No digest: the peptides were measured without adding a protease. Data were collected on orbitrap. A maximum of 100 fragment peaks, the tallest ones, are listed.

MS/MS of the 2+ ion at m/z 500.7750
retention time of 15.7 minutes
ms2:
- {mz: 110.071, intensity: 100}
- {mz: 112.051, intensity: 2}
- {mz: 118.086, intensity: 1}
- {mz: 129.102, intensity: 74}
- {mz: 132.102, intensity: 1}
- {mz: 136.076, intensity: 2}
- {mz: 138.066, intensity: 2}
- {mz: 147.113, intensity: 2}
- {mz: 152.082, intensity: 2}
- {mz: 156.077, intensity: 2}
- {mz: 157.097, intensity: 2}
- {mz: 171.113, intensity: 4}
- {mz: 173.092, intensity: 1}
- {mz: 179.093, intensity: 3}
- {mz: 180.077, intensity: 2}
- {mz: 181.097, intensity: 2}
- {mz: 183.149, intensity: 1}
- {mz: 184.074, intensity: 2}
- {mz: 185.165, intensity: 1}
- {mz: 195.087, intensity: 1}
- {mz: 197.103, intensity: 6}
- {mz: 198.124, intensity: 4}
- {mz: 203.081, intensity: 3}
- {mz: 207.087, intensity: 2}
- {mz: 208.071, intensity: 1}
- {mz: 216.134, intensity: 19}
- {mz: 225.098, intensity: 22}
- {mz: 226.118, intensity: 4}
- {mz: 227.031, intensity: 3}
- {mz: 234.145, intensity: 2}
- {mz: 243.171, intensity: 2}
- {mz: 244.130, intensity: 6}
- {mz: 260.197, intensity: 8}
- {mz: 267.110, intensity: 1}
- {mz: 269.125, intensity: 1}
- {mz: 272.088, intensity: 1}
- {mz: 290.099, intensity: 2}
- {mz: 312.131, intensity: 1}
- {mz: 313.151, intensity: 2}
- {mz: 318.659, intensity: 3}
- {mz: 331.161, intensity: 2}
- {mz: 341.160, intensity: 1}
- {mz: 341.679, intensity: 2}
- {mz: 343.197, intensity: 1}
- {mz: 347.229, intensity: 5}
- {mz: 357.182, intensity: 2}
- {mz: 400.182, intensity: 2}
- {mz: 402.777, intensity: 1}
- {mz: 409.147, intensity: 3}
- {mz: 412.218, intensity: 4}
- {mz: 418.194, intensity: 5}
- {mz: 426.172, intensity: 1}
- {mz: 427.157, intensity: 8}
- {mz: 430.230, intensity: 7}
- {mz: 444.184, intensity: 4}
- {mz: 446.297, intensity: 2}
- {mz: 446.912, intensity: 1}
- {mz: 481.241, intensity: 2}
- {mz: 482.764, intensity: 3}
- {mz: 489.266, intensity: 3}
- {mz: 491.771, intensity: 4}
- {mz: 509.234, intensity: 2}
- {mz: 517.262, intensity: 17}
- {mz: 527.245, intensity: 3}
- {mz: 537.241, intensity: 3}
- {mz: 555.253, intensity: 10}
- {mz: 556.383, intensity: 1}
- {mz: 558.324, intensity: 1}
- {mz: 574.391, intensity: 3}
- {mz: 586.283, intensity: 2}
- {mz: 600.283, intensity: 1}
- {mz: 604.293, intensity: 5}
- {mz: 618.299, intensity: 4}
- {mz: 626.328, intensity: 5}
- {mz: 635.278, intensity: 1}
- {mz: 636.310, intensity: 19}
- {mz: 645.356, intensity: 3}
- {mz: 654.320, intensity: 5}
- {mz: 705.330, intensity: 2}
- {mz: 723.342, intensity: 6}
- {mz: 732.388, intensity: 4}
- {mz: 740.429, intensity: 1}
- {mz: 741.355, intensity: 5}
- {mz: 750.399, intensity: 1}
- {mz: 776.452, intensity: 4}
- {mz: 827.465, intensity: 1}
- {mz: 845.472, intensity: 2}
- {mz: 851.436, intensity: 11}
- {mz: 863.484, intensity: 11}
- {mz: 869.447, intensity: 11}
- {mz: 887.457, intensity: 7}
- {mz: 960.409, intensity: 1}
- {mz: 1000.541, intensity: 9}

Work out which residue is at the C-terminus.
Leucine or isoleucine, i.e. L/I.

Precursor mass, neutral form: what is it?
999.535 Da, obtained as 2 × (m/z − 1.00728).

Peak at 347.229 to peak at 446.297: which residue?
A residue mass of 99.068, that of valine (V), matches the observed gap of 99.068.

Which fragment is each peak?
  110.071 Imm-H
  132.102 y1
  197.103 a2
  198.124 int(SK-18)
  207.087 b2-18
  216.134 int(SK)
  225.098 b2
  243.171 y2-17
  244.130 int(DK)
  260.197 y2
  269.125 b5-18(2+)
  272.088 int(SSD-18)
  290.099 int(SSD)
  312.131 b3
  313.151 int(SDK-18)
  318.659 b6-18(2+)
  331.161 int(SDK)
  343.197 int(DKV)
  347.229 y3
  409.147 b4-18
  418.194 int(SSDK)
  427.157 b4
  430.230 int(SDKV)
  446.297 y4
  491.771 precursor-18(2+)
  537.241 b5-18
  555.253 b5
  556.383 y5-18
  574.391 y5
  626.328 a6
  636.310 b6-18
  654.320 b6
  723.342 b7-18
  741.355 b7
  776.452 y7
  845.472 y8-18
  851.436 b8-18
  863.484 y8
  869.447 b8
  1000.541 precursor

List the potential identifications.
HSSDKVSKL
Confidence: 0.99

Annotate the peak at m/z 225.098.
The signal at m/z 225.098 corresponds to b2, namely the first 2 residues (HS), charge 1+.

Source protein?
Protein Hook homolog 3 (HOOK3, Q86VS8), residues 308 to 316.

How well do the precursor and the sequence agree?
Computed m/z 500.7747, giving +0.5 ppm error.